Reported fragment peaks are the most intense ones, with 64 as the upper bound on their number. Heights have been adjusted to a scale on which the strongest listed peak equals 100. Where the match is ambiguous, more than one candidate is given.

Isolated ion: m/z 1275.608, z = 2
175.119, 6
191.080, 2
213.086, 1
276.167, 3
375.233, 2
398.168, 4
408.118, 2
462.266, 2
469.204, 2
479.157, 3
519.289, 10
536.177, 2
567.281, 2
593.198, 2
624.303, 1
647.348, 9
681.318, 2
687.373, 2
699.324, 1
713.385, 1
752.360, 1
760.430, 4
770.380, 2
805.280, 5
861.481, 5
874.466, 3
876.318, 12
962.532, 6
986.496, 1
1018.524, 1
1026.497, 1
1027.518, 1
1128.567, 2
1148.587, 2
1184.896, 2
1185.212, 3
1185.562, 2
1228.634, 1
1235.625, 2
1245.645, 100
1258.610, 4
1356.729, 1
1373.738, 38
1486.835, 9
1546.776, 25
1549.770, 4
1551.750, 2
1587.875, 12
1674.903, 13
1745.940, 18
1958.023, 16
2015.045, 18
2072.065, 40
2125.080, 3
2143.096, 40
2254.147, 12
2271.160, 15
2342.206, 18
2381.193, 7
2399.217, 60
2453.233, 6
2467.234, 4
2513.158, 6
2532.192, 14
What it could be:
1) C(triox)GAQAGGPDASTIKPGETTIQGSVTR: 0.85
2) something else: 0.15
Mods: trioxidation on C1; Calculated mass: 2549.2028 Da; Explained intensity: 82%; Bonds covered: 23 of 25; From protein: alpha-amylase (SRIMR7_16610, A0ABY3Z1E6); Residues: 2-27; Residues whose order the peaks leave open: P8-D9, G16-E17
Peak assignments:
175.12,y1
213.09,PD internal
276.17,y2
375.23,y3
408.12,b4
462.27,y4
479.16,b5
519.29,y5
536.18,b6
593.20,b7
647.35,y6
687.37,y13^2+
760.43,y7
805.28,b9
861.48,y8
876.32,b10
962.53,y9
1148.59,y11
1245.65,y12
1373.74,y13
1486.84,y14
1587.88,y15
1674.90,y16
1745.94,y17
1958.02,y19
2015.05,y20
2072.07,y21
2125.08,y22-H2O
2143.10,y22
2254.15,y23-NH3
2271.16,y23
2342.21,y24
2381.19,y25-H2O
2399.22,y25

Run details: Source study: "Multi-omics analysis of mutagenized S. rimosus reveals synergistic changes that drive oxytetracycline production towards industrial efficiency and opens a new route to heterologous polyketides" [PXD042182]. Sample source (organism): Streptomyces rimosus subsp. rimosus. Digestion of the proteins employed trypsin. The measurements were made on Q Exactive HF. The peak lists were processed by MaxQuant, which moves fragments of known charge to their 1+ m/z.